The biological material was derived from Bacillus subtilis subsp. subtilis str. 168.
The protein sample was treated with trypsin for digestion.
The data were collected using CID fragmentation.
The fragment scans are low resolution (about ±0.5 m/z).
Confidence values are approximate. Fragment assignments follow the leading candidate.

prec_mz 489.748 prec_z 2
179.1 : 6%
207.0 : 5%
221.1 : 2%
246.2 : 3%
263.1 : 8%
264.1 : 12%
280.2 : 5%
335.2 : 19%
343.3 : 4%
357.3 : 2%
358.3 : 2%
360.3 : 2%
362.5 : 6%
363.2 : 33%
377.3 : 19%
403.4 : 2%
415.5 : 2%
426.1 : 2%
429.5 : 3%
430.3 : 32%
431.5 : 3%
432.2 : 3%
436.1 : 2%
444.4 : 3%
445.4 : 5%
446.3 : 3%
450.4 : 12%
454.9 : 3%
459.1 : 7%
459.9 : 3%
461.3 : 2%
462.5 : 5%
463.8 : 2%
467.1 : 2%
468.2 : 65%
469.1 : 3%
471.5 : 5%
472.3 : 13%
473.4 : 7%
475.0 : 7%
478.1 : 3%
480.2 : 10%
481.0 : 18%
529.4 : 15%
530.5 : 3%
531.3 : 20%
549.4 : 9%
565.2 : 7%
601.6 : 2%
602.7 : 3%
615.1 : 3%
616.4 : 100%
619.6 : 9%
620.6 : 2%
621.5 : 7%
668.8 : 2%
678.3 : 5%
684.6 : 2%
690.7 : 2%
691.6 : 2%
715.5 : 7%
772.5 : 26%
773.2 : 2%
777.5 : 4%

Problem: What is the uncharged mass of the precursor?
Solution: The expression (m/z − 1.00728) × 2 evaluates to 977.481 Da.

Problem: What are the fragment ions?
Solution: 616.4 y6, 363.2 b3, 430.3 y4, 772.5 y8, 531.3 b5-H2O, 335.2 a3, 481.0 precursor-H2O²⁺, 529.4 y5, 264.1 b2, 450.4 b4, 549.4 b5, 715.5 y7, 179.1 a1, 530.5 y5 iso1, 432.2 b4-H2O, 431.5 y4 iso1, 246.2 b2-H2O

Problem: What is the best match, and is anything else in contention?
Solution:
#1 [+43.0058]-YGVSVPEGK	good